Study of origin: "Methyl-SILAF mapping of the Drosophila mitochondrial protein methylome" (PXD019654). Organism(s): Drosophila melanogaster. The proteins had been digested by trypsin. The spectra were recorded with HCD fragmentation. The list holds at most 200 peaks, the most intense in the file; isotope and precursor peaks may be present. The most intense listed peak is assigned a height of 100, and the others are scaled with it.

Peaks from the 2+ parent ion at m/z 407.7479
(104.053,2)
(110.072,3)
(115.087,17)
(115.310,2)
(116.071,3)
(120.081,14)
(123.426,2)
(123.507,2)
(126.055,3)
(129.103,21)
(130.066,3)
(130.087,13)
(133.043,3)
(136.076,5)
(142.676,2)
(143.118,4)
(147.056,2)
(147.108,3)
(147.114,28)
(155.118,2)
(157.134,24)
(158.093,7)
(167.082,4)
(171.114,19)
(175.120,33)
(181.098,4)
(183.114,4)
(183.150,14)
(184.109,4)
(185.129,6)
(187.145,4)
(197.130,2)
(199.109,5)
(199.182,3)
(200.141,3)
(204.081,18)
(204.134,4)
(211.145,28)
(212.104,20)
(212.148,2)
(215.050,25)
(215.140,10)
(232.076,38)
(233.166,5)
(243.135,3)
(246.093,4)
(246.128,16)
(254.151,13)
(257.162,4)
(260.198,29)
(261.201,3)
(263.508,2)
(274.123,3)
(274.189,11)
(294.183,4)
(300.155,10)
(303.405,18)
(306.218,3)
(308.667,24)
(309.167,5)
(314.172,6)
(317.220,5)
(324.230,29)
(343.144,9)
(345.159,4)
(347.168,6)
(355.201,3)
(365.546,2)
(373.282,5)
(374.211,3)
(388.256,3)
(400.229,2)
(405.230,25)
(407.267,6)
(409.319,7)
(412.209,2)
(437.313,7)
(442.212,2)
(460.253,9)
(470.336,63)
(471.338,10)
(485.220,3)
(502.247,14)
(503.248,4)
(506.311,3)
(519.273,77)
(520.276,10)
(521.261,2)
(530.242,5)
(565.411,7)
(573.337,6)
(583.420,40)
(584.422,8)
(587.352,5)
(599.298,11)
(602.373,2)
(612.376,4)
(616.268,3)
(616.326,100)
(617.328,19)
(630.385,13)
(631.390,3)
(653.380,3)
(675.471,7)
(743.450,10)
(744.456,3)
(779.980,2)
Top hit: AC(cam)LPLLK
Conf.: high, 99%
Molecular formula: C37H67N9O9S | Mass error: +3.7 ppm | Cleavages seen: 6 of 6 | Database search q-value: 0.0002 | Protein: LD36273p (sni, Q9W3H4) | Species: Drosophila melanogaster | Residues the ladder does not order: none
Peak labels: y1 (147.114), y2 (260.198), y3 (373.282), y4 (470.336), y5 (583.420), y6 (743.450), b2 (232.076), b3 (345.159), b4 (442.212), y1-18 (129.103), y1-17 (130.087), a2 (204.081), LPL internal (324.230), LPLL internal (437.313), Imm-C(cam) (133.043), y2 M+1 (261.201), y4 M+1 (471.338), y5 M+1 (584.422), y6 M+1 (744.456)